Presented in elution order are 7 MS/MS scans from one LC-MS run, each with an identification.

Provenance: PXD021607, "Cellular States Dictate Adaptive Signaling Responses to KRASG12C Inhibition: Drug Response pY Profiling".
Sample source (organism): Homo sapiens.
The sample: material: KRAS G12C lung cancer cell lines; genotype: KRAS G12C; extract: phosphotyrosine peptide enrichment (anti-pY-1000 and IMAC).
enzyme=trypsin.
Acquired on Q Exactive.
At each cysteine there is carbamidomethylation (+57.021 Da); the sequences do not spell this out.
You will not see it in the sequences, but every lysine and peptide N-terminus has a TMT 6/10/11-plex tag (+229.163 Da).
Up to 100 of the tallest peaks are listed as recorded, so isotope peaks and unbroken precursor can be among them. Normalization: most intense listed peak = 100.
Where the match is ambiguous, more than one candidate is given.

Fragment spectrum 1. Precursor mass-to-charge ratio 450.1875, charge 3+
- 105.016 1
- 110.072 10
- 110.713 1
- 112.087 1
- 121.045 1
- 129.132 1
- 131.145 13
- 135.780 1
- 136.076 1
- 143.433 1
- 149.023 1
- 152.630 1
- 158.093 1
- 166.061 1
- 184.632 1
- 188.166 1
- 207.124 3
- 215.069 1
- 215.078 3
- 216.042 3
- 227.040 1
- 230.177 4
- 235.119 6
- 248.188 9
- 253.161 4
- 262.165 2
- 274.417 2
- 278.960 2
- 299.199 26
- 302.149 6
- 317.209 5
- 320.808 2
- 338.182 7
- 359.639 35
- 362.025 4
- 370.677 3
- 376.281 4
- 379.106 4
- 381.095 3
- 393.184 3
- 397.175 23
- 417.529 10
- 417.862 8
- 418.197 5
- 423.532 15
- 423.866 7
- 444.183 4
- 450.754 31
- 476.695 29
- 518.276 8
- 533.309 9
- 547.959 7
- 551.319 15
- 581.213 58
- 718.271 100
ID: S[Phospho]PHHY[Phospho]YR
Confidence in the match: 90%
Close rivals: S[Phospho]PHHYY[Phospho]R, 5%
The site of the modification is ambiguous.
Calculated mass: 1347.5365 Da
Interpreted peaks for the first candidate: 718.271 y4 | 581.213 y3 | 359.639 y4^2 | 476.695 y6^2 | 131.145 reporter ion | 110.072 H immonium | 417.529 parent-H3PO4^3 | 533.309 b3-H3PO4 | 417.862 parent-H3PO4^3 13C | 338.182 y2 | 235.119 int PH | 418.197 parent-H3PO4^3 13C2 | 444.183 parent-H2O^3 | 381.095 int HY[Phospho] | 216.042 Y(ph) immonium | 207.124 int PH-CO | 129.132 reporter ion | 112.087 R-NH3 immonium | 136.076 Y immonium | 158.093 y1-NH3

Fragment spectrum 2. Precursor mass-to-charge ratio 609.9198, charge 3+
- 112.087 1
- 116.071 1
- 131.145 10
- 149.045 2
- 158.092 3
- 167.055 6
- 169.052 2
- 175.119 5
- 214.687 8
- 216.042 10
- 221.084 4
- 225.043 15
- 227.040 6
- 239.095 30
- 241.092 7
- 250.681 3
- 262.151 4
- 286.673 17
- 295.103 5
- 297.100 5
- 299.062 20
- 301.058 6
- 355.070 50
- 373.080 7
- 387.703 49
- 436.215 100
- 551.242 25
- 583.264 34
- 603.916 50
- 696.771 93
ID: ARDSDY[Phospho]EMDSSSR
Confidence in the match: 99%
Calculated mass: 1826.7345 Da
Interpreted peaks: 436.215 y4 | 696.771 b9^2 | 603.916 parent-H2O^3 | 355.070 int Y[Phospho]E-H2O | 387.703 b5^2 | 551.242 y5 | 286.673 b3^2 | 216.042 Y(ph) immonium | 131.145 reporter ion | 373.080 int Y[Phospho]E | 175.119 y1 | 262.151 y2 | 158.092 y1-NH3 | 112.087 R-NH3 immonium

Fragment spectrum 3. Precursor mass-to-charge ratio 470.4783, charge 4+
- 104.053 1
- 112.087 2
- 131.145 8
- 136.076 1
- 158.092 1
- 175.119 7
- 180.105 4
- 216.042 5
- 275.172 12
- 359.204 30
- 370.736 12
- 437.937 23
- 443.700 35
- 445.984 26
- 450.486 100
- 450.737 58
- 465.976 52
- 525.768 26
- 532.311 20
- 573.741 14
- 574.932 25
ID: YRPSMEGY[Phospho]RAPSR
Confidence in the match: 98%
Calculated mass: 1877.8811 Da
Interpreted peaks: 465.976 parent-H2O^4 | 443.700 y7^2 | 359.204 y3 | 445.984 parent-H3PO4^4 | 525.768 b7^2 | 532.311 b2-NH3 | 573.741 y9^2 | 275.172 b2^2 | 131.145 reporter ion | 175.119 y1 | 216.042 Y(ph) immonium | 180.105 y3^2 | 112.087 R-NH3 immonium | 158.092 y1-NH3 | 104.053 M immonium | 136.076 Y immonium

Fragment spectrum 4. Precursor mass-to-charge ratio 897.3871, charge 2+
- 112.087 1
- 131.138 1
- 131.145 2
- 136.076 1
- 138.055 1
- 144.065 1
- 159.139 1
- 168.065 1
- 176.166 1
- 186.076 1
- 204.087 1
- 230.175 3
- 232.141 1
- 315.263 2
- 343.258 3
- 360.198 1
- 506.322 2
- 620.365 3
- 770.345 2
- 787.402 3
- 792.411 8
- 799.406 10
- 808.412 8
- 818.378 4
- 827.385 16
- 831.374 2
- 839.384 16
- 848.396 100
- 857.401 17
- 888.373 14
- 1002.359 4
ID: IYNGDY[Phospho]Y[Phospho]RQGR
Confidence in the match: 90%
Calculated mass: 1792.7538 Da
Interpreted peaks: 848.396 parent-H3PO4^2 | 888.373 parent-H2O^2 | 792.411 b5 | 1002.359 y6 | 620.365 b3 | 343.258 b1 | 506.322 b2 | 131.145 reporter ion | 315.263 a1 | 360.198 y3 | 232.141 y2 | 131.138 reporter ion | 112.087 R-NH3 immonium | 136.076 Y immonium

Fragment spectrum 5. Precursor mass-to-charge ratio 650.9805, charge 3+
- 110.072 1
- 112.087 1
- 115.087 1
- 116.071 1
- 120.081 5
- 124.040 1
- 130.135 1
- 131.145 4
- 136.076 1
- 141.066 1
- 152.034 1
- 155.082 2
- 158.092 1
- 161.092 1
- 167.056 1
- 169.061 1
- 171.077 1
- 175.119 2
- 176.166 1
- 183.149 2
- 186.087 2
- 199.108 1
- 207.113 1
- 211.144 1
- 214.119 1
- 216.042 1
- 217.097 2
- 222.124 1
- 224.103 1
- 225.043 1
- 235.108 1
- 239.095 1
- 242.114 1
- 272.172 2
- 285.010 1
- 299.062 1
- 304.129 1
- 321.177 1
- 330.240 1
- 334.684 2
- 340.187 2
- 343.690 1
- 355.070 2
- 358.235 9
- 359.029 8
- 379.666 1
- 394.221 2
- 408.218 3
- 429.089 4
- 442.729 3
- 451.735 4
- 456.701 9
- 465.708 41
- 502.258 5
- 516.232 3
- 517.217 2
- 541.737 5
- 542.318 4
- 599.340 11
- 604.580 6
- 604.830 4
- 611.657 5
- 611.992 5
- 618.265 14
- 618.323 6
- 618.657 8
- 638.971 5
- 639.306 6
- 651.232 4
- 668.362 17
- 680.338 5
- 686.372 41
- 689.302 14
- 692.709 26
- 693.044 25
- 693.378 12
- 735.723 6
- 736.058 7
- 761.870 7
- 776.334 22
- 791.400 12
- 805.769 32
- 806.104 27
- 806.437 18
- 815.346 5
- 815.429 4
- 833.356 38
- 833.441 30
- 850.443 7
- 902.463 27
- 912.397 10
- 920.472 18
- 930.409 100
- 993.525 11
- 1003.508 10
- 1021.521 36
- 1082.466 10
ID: QPSGSFSTPGSATY[Phospho]VR
Confidence in the match: 99%
Calculated mass: 1949.9087 Da
Interpreted peaks: 930.409 y8 | 686.372 b5 | 465.708 y8^2 | 833.356 y7 | 1021.521 b8 | 833.441 b6 | 902.463 b7-H2O | 776.334 y6 | 920.472 b7 | 668.362 b5-H2O | 689.302 y5 | 618.265 y4 | 599.340 b4 | 993.525 a8 | 912.397 y8-H2O | 1003.508 b8-H2O | 456.701 y8-H2O^2 | 618.657 parent-H3PO4^3 13C | 618.323 parent-H3PO4^3 | 815.346 y7-H2O | 120.081 F immonium | 815.429 b6-H2O | 131.145 reporter ion | 542.318 b3 | 516.232 y9^2 | 175.119 y1 | 517.217 y3 | 217.097 int SF-H2O | 155.082 int PG | 242.114 int PSG | 379.666 y6-H2O^2 | 216.042 Y(ph) immonium | 224.103 int PSG-H2O | 235.108 int SF | 158.092 y1-NH3 | 207.113 int SF-CO | 130.135 reporter ion | 136.076 Y immonium | 199.108 int TP | 112.087 R-NH3 immonium

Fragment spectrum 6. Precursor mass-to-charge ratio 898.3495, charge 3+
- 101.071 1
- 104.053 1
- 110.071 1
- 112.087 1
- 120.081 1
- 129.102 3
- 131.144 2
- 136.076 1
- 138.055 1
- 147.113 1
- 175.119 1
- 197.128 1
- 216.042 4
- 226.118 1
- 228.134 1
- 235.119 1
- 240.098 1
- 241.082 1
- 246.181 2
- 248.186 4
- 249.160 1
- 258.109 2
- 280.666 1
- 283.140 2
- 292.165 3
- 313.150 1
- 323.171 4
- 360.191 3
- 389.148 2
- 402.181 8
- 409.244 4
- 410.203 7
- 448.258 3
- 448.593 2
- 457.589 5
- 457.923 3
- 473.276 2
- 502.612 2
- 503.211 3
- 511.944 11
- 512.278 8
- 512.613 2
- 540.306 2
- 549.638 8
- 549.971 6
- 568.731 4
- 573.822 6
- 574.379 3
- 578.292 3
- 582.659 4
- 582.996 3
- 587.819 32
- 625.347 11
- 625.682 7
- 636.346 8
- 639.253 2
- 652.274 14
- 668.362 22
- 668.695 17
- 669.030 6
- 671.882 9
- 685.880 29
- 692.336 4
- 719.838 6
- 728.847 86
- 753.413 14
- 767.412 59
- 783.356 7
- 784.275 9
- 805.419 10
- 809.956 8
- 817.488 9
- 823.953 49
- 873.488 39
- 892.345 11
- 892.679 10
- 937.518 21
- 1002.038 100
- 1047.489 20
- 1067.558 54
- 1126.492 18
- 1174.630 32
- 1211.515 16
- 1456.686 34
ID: SMGYDDLDY[Phospho]GMMSDY[Phospho]GTARR
Confidence in the match: 85%
Calculated mass: 2692.0249 Da
Interpreted peaks: 1126.492 b8 | 892.345 parent-H2O^3 | 892.679 parent-H2O^3 13C | 784.275 y12^2 | 402.181 y6^2 | 783.356 b5 | 216.042 Y(ph) immonium | 568.731 y9^2 | 503.211 y8^2 | 131.144 reporter ion | 280.666 y5^2 | 136.076 Y immonium | 175.119 y1 | 104.053 M immonium | 112.087 R-NH3 immonium

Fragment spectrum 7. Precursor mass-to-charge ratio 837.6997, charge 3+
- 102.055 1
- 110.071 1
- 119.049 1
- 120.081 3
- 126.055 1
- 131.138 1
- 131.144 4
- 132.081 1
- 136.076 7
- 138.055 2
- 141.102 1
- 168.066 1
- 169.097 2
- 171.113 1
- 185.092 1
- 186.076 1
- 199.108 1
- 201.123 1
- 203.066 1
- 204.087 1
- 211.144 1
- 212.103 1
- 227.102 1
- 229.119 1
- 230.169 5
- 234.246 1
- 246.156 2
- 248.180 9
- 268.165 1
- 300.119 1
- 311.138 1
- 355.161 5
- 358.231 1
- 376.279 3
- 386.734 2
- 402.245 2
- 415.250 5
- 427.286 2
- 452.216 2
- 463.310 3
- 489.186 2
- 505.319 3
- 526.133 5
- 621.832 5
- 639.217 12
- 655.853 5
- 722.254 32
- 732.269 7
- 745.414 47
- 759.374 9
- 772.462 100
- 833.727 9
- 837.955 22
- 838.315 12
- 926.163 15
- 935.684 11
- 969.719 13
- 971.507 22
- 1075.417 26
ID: LVGMDPEQAS[Phospho]VTNQNEY[Phospho]AR
Confidence in the match: 85%
Calculated mass: 2510.0753 Da
Interpreted peaks: 745.414 b5 | 1075.417 y8 | 971.507 b7 | 136.076 Y immonium | 732.269 y5 | 230.169 cleaved tag | 355.161 int PEQ | 131.144 reporter ion | 489.186 y3 | 246.156 y2 | 131.138 reporter ion | 102.055 E immonium